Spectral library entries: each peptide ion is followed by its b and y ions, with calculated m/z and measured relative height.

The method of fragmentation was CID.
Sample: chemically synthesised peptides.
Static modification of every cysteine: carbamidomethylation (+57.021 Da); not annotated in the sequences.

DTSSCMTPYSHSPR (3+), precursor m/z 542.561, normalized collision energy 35
217.08 8 b2
373.68 3 y6^2
422.21 16 y7^2
472.73 9 y8^2
496.26 1 y4
618.27 18 y10^2
661.78 26 y11^2
677.76 2 b12^2
682.22 1 b6
705.30 100 y12^2
783.26 1 b7
843.41 2 y7

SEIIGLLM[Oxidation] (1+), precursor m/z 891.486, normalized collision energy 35
279.14 9 y2
330.17 3 b3
392.22 7 y3
443.25 3 b4
449.24 30 y4
500.27 16 b5
562.33 43 y5
613.36 91 b6
675.41 20 y6
726.44 100 b7

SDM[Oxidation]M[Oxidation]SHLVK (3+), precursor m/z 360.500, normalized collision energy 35
147.11 6 y1
203.07 10 b2
246.18 6 y2
248.67 2 y4^2
292.18 10 y5^2
350.10 10 b3
365.70 5 y6^2
417.66 8 b7^2
439.22 86 y7^2
467.19 8 b8^2
497.14 100 b4
583.36 1 y5
584.17 2 b5
730.39 2 y6